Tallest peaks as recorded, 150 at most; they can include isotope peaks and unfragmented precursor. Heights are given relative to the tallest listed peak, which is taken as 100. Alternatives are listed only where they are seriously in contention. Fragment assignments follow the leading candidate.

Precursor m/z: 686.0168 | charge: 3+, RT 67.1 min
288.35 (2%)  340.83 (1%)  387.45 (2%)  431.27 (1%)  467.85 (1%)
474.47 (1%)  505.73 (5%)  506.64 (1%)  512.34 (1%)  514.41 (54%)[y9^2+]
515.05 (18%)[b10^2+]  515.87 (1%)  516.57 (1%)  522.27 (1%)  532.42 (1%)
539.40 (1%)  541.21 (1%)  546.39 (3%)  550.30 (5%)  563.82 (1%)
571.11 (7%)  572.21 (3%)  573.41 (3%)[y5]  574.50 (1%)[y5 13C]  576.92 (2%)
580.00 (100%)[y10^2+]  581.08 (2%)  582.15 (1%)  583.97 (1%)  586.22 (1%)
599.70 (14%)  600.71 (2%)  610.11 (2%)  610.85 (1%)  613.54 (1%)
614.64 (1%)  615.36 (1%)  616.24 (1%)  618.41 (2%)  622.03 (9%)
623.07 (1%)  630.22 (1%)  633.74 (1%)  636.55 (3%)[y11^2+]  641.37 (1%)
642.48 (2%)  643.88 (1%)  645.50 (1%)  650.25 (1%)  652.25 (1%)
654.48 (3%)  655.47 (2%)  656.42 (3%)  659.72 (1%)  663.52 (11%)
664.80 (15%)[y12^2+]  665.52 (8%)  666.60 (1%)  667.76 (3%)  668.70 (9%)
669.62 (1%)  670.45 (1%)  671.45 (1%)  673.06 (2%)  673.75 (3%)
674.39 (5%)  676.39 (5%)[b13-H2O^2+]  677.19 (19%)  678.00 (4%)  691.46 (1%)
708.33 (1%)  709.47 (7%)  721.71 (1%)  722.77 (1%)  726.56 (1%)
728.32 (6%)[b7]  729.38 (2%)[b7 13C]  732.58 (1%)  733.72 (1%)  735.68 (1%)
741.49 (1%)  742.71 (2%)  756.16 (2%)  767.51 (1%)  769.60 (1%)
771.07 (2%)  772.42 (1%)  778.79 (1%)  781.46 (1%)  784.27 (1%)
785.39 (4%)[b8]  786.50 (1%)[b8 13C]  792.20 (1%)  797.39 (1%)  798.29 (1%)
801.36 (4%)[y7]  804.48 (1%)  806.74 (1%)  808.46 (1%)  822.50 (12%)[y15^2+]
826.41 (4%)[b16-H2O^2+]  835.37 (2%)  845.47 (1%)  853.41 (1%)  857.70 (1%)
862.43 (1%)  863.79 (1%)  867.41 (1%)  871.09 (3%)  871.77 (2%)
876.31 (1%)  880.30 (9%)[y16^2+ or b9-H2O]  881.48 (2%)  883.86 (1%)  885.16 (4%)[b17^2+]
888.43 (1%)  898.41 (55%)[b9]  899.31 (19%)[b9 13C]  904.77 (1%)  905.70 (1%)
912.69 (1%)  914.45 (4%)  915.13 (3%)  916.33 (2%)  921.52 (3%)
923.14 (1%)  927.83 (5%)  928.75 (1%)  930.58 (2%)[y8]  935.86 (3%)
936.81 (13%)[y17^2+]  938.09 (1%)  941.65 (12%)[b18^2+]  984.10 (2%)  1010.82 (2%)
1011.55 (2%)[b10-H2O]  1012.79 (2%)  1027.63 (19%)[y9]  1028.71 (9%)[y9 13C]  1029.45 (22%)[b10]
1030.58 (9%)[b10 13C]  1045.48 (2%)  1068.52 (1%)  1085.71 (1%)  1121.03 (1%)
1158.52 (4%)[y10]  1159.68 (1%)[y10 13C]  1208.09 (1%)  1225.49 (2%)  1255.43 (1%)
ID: AIIDSDLGIMPENNGEVIR
Confidence: 0.99
Backbone bonds with an ion: 11 of 18

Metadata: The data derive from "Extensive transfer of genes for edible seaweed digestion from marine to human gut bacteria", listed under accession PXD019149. Sample: Bacteroides thetaiotaomicron. The sample: strain: 3731. Enzyme: trypsin. Spectra were recorded on LTQ Orbitrap Classic using CID fragmentation. Fragment tolerance: 0.5 m/z.